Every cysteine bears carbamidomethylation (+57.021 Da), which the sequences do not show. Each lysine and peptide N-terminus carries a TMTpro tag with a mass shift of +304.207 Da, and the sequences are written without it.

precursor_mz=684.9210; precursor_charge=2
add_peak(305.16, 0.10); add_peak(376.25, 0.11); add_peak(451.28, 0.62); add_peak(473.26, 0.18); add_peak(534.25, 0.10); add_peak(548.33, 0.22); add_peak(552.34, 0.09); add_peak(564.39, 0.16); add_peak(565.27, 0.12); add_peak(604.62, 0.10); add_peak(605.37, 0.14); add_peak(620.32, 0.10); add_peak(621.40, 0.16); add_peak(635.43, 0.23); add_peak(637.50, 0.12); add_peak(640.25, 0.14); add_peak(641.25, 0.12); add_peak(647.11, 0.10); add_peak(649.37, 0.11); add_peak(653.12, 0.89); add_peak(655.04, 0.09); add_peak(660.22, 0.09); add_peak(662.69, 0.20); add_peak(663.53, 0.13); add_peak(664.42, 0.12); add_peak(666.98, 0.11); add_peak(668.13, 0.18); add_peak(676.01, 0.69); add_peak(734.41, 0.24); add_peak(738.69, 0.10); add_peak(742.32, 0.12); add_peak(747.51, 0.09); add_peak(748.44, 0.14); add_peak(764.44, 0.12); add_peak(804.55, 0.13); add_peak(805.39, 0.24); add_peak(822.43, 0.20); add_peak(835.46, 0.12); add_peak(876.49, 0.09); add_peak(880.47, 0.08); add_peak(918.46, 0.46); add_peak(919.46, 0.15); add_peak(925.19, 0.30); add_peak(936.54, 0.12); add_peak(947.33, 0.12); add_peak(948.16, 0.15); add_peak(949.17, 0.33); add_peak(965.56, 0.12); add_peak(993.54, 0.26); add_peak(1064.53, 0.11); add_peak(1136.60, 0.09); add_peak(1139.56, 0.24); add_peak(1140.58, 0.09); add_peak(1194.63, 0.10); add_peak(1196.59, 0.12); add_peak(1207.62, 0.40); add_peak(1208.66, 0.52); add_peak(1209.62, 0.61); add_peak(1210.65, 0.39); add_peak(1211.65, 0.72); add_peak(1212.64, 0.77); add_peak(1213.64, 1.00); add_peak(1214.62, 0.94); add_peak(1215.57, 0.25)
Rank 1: AGTAEAIK (secure, 99%)
Modifications: only the fixed ones
Calculated monoisotopic mass: 1367.8270 Da
Mass error: +0.4 ppm
Share of listed intensity explained: 23%
Cleavages seen: 7 of 7
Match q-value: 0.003
Source protein: Glutamine amidotransferase-like class 1 domain-containing protein 3, mitochondrial (GATD3, P0DPI2)
Organism: Homo sapiens
Measured neutral mass: 1367.827 Da
Specificity: one end was not made by the enzyme
Fragment annotation:
376.25 b1
451.28 y1
534.25 b3
564.39 y2
605.37 b4
635.43 y3
676.01 precursor-H2O++
734.41 b5
764.44 y4
805.39 b6
835.46 y5
918.46 b7
936.54 y6
993.54 y7

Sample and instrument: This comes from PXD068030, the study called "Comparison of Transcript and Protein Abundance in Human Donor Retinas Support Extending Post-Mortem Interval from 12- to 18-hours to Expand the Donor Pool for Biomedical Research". Derived from Homo sapiens. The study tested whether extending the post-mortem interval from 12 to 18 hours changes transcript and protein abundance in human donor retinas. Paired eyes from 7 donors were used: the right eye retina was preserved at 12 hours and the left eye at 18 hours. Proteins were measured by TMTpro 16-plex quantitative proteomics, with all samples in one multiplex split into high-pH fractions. Experimental condition: material: retina (macular punch inferior to fovea); mixed in multiplex: post-mortem interval 12 h and 18 h, 7 donors; fraction: high pH fraction 24% acetonitrile. The proteins had been digested by trypsin. Spectra from Orbitrap Eclipse, fragmentation method CID. Low-resolution MS/MS; allow 0.5 m/z on fragment masses.